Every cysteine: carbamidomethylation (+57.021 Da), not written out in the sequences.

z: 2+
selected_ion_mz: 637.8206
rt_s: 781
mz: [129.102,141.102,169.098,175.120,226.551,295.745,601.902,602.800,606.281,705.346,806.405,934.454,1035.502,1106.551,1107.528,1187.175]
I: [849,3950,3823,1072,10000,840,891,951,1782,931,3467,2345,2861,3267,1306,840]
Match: APATQTVNTSER
Match confidence: 0.99
Formula: C51H87N17O21
Theoretical neutral mass: 1273.6262 Da
Mass error: +0.3 ppm
Bond coverage: 7 of 11
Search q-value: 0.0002
Source protein: Creatinase/aminopeptidase (FOMPIDRAFT_1025722, S8DQN6)
Precursor neutral mass: 1273.627 Da
Residues whose order the peaks leave open: A1-P2, N8-E11
What each peak is:
141.10	a2
169.10	b2
175.12	y1
606.28	y5
705.35	y6
806.41	y7
934.45	y8
1035.50	y9
1106.55	y10

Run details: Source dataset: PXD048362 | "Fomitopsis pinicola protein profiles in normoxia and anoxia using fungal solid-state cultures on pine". Sample source (organism): Fomitopsis pinicola. Enzymatic digestion was performed using trypsin. Run on Orbitrap Exploris 480.